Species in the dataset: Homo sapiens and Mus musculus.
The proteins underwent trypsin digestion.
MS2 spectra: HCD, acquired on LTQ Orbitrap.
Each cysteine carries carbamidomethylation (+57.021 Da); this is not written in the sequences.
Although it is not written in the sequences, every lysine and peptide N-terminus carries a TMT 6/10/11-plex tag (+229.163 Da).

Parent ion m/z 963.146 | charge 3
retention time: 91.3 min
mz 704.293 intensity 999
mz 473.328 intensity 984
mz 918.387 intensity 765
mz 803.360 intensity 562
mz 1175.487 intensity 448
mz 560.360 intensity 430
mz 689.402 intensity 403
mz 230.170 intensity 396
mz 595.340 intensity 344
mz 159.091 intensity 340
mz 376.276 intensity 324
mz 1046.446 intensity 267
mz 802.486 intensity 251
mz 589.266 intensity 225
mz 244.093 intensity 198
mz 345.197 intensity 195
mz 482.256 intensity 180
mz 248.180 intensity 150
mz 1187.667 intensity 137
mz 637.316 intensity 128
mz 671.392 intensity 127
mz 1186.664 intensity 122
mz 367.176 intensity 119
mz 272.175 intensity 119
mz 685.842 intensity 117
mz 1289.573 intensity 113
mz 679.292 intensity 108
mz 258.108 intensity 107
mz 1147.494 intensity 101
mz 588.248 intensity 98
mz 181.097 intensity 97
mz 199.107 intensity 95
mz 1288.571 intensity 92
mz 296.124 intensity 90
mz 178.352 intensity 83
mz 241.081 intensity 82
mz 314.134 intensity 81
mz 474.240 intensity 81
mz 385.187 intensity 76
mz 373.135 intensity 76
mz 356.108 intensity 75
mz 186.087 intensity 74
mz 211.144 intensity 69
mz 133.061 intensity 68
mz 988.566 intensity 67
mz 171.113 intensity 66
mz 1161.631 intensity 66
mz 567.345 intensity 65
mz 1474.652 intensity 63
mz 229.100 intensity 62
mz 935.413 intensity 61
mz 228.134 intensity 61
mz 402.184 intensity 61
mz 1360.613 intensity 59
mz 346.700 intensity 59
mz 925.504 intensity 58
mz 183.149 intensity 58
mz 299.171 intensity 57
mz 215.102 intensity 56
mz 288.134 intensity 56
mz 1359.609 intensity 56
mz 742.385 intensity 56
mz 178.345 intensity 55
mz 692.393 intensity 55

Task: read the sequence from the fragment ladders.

In neutral form, the 3+ precursor at m/z 963.146 has a mass of 2886.416 Da.

The y series is read from the C-terminus and starts from water plus a proton (19.018):
y1 376.276: +357.258 = K(+229.16)
y2 473.328: +97.052 = P
y3 560.360: +87.032 = S
y4 689.402: +129.042 = E
y5 802.486: +113.084 = L/I
y6 988.566: +186.080 = W
y8 1186.664: +198.098 = perhaps P + T (order unknown)
From the last y ion up to MH+: 1700.76 = a gap, left open

The b series goes from the N-terminus, and its starting value is a proton (1.007):
b1 345.197: +344.190 = D with the terminal +229.16
b2 474.240: +129.043 = E
b3 589.266: +115.026 = D
b4 704.293: +115.027 = D
b5 803.360: +99.067 = V
b6 918.387: +115.027 = D
b7 1046.446: +128.059 = Q
b8 1175.487: +129.041 = E
b9 1288.571: +113.084 = L/I
b10 1359.609: +71.038 = A

Given the precursor mass, the b ion at 1359.609 and the y ion at 1186.664 break bonds that are 342.16 apart: a gap, left open

So far the sequence reads DEDDVDQELA[gap 342.16][gap 198.098]WLESPK, with masses in place of the unread parts. Read L as L or I.

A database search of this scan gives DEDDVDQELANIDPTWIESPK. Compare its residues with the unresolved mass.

Gap 342.16 -> NID (342.154)
Gap 198.098 -> PT (198.100)
Whole peptide: calculated 2886.418 Da, measured 2886.416.

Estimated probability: 99%
Explained peaks: 704.293 is b4; 473.328 is y2; 918.387 is b6; 803.360 is b5; 1175.487 is b8; 560.360 is y3; 689.402 is y4; 230.170 is cleaved tag; 159.091 is Imm-W; 376.276 is y1; 1046.446 is b7; 802.486 is y5; 589.266 is b3; 244.093 is int DQ; 345.197 is b1; 1187.667 is y8 isotope; 671.392 is y4-H2O; 1186.664 is y8; 367.176 is int PTW-H2O; 1289.573 is b9 isotope; 258.108 is int QE; 1147.494 is a8; 181.097 is int PT-H2O; 199.107 is int PT; 1288.571 is b9; 296.124 is int DPT-H2O; 314.134 is int DPT; 474.240 is b2; 385.187 is int PTW; 373.135 is int DQE; 186.087 is int AN; 988.566 is y6; 171.113 is int PT-CO; 228.134 is int NI; 1360.613 is b10 isotope; 299.171 is int LAN; 215.102 is int DV; 288.134 is int TW; 1359.609 is b10